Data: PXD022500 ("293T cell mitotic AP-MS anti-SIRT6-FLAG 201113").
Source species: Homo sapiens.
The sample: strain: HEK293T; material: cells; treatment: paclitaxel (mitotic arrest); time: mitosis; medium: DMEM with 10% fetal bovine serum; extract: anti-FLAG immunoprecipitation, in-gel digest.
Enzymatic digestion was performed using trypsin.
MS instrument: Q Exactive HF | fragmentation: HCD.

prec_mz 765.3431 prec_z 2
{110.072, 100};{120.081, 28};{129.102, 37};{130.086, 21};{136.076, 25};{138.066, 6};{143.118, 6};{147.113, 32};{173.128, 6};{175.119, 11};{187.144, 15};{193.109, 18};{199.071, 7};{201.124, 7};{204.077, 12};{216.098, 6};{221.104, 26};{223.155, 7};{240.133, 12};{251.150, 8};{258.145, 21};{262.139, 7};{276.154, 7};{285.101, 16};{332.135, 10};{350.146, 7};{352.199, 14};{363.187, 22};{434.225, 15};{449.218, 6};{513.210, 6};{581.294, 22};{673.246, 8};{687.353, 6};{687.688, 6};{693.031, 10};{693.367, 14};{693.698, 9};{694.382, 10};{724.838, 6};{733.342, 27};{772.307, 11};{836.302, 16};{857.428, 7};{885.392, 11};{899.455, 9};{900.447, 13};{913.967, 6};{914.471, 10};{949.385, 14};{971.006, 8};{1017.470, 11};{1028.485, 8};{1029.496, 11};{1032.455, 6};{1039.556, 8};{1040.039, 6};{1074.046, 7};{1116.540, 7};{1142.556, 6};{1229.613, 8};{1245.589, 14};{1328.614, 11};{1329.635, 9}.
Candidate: HM[+15.9949]EVC[+57.0215]YIFASEK - very high, 99%
Monoisotopic mass: 1528.6690 Da
Precursor mass error: +1.7 ppm
Intensity explained: 63%
Cleavages seen: 10 of 11
Observed mass: 1528.672 Da
Peaks accounted for:
| m/z | ion |
|---|---|
| 110.072 | Imm-H |
| 120.081 | Imm-F |
| 129.102 | y1-H2O |
| 130.086 | y1-NH3 |
| 136.076 | Imm-Y |
| 147.113 | y1 |
| 221.104 | b2-CH4SO |
| 258.145 | y2-H2O |
| 276.154 | y2 |
| 285.101 | b2 |
| 350.146 | b3-CH4SO |
| 363.187 | y3 |
| 434.225 | y4 |
| 513.210 | b4 |
| 581.294 | y5 |
| 673.246 | b5 |
| 694.382 | y6 |
| 733.342 | p-CH4SO^2 |
| 772.307 | b6-CH4SO |
| 836.302 | b6 |
| 857.428 | y7 |
| 885.392 | b7-CH4SO |
| 949.385 | b7 |
| 1017.470 | y8 |
| 1032.455 | b8-CH4SO |
| 1116.540 | y9 |
| 1245.589 | y10 |
| 1328.614 | y11-CH4SO |